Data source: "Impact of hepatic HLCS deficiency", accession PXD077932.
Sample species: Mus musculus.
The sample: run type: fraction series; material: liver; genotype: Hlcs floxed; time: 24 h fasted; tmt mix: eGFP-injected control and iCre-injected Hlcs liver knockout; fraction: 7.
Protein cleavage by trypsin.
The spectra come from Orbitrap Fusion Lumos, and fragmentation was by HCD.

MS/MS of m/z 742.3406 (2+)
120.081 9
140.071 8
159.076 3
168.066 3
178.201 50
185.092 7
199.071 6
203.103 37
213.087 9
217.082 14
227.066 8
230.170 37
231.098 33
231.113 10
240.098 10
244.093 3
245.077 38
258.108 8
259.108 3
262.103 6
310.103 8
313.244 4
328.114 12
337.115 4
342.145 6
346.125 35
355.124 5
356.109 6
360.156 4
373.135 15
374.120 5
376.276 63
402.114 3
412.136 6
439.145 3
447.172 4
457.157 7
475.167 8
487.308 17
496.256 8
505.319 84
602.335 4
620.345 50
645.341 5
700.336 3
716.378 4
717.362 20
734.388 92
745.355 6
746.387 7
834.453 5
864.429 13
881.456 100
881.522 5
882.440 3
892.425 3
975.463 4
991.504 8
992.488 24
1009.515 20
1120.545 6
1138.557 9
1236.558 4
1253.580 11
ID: TEDEQFNDEK(tmt)
Certainty: almost certain
Molecular formula: C59[13C]4H95N14[15N]O26
Calculated monoisotopic mass: 1482.6677 Da
Mass error: -0.7 ppm
Backbone bonds with an ion: 8 of 9
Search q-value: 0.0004
Organism: Mus musculus
Peak assignments:
Imm-F	120.081
a2	203.103
b2-18	213.087
ED-28 internal	217.082
ED-18 internal	227.066
intact tag	230.170
b2	231.098
EQ-18 internal	240.098
ED internal	245.077
EQ internal	258.108
b3-18	328.114
b3	346.125
DEQ-18 internal	355.124
EDE-18 internal	356.109
DEQ internal	373.135
EDE internal	374.120
y1	376.276
a4	447.172
b4-18	457.157
b4	475.167
y2-18	487.308
y6-18(2+)	496.256
y2	505.319
y3-18	602.335
y3	620.345
y4-18	716.378
y4-17	717.362
y4	734.388
y5-17	864.429
y5	881.456
y6-18	991.504
y6-17	992.488
y6	1009.515
y7-18	1120.545
y7	1138.557
y8-17	1236.558
y8	1253.580